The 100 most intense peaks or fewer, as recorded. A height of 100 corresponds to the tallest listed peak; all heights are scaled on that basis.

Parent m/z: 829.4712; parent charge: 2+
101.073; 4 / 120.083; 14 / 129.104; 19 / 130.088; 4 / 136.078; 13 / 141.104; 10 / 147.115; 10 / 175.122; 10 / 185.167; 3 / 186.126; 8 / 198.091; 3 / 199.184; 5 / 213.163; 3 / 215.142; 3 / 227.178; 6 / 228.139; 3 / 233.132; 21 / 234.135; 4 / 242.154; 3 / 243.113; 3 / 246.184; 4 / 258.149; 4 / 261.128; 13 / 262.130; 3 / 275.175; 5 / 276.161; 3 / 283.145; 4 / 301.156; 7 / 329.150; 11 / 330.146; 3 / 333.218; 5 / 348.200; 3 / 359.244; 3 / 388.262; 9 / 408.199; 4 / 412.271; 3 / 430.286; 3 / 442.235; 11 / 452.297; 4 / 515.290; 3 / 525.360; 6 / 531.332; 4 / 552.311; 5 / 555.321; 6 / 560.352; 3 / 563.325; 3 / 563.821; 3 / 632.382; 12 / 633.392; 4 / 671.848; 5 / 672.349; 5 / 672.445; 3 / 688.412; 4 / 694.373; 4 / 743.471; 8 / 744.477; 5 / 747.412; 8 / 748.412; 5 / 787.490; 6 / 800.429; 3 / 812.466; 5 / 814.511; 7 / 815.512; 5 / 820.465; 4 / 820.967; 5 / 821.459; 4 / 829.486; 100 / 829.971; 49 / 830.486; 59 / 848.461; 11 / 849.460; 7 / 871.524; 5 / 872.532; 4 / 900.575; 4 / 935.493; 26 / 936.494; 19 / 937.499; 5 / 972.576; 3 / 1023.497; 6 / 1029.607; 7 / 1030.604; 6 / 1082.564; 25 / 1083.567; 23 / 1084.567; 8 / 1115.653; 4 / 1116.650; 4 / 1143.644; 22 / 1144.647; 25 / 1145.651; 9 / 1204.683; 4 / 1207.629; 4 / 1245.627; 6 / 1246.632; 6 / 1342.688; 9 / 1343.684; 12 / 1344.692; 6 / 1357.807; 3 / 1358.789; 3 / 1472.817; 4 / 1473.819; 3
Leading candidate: (+57.02)-KDTLNEIVQNLSVK
Assignment confidence: fair, 70%
Not ruled out: K(+57.02)DTLNEIVQNLSVK - speculative, 20%
The site of the modification is ambiguous.
From protein: Chaperone protein DnaK (dnaK, A0A1D2KP24)
Location: 558-571
Observed mass: 1656.928 Da
Peak assignments (top candidate):
1144.647  y10 M+1
1143.644  y10
129.104  y1-H2O
147.115  y1
1145.651  y10 M+2
186.126  b1
747.412  b13-H2O++
301.156  b2
1029.607  y9
1030.604  y9 M+1
333.218  y3
820.967  precursor-H2O++ M+1
130.088  y1-NH3
283.145  b2-H2O
688.412  y6
1472.817  y13
101.073  Q immonium
246.184  y2
820.465  precursor-H2O++
1473.819  y13 M+1
563.325  y10-H2O++
560.352  y5
515.290  b4

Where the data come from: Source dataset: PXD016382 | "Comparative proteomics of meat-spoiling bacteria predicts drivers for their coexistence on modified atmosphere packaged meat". Peptides were generated by digestion with trypsin. MS/MS on Q Exactive HF-X, fragmentation by HCD.